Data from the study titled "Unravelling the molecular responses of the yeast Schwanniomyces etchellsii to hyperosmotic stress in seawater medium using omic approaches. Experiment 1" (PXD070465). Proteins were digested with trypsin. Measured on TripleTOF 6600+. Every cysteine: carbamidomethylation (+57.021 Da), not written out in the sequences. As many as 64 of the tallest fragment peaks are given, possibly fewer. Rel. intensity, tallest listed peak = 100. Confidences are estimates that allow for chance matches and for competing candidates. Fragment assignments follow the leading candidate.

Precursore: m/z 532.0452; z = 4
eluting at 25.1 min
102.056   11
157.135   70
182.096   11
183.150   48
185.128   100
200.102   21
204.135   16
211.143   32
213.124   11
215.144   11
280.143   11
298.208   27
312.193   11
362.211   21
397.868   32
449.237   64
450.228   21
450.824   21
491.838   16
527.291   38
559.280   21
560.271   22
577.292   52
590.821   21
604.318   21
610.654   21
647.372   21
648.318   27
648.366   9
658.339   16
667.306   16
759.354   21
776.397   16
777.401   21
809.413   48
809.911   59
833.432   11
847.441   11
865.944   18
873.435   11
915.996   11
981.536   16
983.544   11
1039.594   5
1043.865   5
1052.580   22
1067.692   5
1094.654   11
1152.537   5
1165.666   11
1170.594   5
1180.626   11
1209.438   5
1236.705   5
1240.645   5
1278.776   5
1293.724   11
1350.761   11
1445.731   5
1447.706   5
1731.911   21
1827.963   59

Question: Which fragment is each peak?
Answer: 204.14 = y2+ +GK; 449.24 = y5+ +SGT; 577.29 = y6+ +Q; 776.40 = y8+ +QA; 847.44 = y9+ +A; 809.41 = y16++; 865.94 = y17++ +I; 1827.96 = y18+ +P; 185.13 = b2+ +AI; 298.21 = b3+ +L; 1165.67 = b11+; 559.28 = y6-H2O+; 560.27 = y6-NH3+; 280.14 = y6-H2O++; 759.35 = y8-NH3+; 981.54 = b20-NH3++; 157.14 = a2+; 183.15 = LP-CO internal; 200.10 = AQ internal; 211.14 = LP internal; 312.19 = PIT internal; 102.06 = imm. E; 809.91 = y16++ isotope

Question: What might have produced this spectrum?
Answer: AILPITEGRDVLAQAQSGTGK 0.99

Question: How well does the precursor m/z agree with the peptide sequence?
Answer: The error is -1.0 ppm, given a calculated m/z of 532.0457.

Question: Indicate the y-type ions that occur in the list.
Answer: y2, y5, y6, y8, y9, y16, y17 and y18.

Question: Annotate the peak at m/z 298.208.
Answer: m/z 298.208 = b3+; the first 3 residues (AIL), charge 1+.